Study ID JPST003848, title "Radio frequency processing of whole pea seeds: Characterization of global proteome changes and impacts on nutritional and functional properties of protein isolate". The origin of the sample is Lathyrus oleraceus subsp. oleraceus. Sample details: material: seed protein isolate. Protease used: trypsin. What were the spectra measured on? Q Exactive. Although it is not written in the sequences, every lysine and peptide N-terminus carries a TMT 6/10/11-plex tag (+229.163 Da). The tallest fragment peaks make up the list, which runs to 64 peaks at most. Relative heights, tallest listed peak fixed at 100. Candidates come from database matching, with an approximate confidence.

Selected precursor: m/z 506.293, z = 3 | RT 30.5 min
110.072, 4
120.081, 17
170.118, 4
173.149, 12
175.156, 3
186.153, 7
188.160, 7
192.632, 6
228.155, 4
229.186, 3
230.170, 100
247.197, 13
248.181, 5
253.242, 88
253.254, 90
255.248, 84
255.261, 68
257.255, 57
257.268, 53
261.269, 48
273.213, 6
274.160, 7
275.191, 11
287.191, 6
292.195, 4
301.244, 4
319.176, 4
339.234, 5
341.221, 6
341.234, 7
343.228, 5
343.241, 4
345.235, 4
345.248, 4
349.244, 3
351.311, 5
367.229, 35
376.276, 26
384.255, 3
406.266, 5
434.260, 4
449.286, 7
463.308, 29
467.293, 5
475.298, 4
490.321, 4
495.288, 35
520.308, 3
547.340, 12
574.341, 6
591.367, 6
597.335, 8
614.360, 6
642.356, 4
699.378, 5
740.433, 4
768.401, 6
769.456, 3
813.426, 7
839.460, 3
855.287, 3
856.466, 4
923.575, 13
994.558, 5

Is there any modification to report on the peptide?
Negative.

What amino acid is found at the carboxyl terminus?
Lysine (K)

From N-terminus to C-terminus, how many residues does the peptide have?
Length: 9 residues.

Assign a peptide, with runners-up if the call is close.
* HQFGNLQSK (prob. 99%)

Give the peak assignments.
intact tag: 230.170
b1: 367.229
b2: 495.288
y2: 463.308
y1: 376.276
immonium F: 120.081
b5: 813.426
a3: 614.360
y3-NH3: 574.341
y3: 591.367
a2: 467.293
b4: 699.378
a1: 339.234
b3: 642.356
immonium H: 110.072

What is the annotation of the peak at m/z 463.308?
m/z 463.308, ion y2, the last 2 residues (SK), charge 1+.

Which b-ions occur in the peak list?
b1, b2, b3, b4 and b5.

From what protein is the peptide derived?
TMEM205-like domain-containing protein (KIW84_064438, A0A9D5A871, Pisum sativum), residues 69 to 77.

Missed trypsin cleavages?
None were missed.